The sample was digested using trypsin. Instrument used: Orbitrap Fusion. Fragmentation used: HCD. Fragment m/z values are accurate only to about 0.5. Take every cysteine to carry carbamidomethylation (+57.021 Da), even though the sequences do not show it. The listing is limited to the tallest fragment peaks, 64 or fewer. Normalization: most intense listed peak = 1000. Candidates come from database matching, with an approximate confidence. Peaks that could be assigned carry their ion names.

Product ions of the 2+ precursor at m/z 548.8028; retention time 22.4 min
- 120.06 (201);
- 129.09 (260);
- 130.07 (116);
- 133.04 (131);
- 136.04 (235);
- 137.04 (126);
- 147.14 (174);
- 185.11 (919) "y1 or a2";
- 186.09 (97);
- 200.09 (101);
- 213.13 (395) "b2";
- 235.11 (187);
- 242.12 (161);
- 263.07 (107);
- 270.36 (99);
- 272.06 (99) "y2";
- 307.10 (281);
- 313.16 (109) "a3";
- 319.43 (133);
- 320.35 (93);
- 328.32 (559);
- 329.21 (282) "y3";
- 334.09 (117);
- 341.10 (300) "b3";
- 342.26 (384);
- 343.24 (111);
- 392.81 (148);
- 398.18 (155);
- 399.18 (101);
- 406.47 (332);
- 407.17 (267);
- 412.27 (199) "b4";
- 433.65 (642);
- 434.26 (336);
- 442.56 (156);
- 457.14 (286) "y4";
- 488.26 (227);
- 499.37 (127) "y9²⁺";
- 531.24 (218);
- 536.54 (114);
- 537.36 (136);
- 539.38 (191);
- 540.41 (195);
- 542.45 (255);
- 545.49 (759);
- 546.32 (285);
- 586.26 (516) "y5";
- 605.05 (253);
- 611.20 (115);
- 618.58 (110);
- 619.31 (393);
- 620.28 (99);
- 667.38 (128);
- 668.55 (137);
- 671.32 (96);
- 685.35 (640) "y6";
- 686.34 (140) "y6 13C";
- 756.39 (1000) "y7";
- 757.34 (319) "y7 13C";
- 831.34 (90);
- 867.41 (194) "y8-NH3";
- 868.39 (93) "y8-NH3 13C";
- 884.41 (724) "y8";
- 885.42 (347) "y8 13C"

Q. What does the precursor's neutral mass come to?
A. First m/z − 1.00728, then × 2: 1095.591 Da.

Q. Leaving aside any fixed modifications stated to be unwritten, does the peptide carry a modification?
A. Yes, this peptide has a heavy SILAC label on R10.

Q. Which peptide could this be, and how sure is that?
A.
#1 VLQAVEQGSR[Label:13C(6)15N(4)] (prob. 99%)